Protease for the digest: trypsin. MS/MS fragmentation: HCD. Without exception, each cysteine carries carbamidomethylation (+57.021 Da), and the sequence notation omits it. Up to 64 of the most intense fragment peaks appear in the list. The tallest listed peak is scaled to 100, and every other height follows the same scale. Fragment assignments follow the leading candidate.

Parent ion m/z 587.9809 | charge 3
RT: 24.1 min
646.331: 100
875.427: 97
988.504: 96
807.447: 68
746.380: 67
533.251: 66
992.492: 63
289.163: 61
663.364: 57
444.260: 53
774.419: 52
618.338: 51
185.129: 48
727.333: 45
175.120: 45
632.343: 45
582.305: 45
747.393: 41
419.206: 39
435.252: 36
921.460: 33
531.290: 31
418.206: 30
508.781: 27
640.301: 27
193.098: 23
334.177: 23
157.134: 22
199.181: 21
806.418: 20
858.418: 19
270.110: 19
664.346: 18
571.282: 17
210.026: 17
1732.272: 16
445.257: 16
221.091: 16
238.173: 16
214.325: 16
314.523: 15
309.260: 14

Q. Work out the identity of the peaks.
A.
m/z 175.120: y1
m/z 289.163: y2
m/z 418.206: y3
m/z 531.290: y4
m/z 632.343: y5
m/z 746.380: y6
m/z 875.427: y7
m/z 988.504: y8
m/z 419.206: b3
m/z 533.251: b4
m/z 646.331: b5
m/z 774.419: b6
m/z 444.260: b7^2
m/z 508.781: b8^2
m/z 663.364: y11-H2O^2
m/z 435.252: b7-H2O^2
m/z 664.346: b11-NH3^2
m/z 618.338: a5
m/z 582.305: parent-NH3^3

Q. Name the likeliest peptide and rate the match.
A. RFDNIKLENTIENR, probability 99%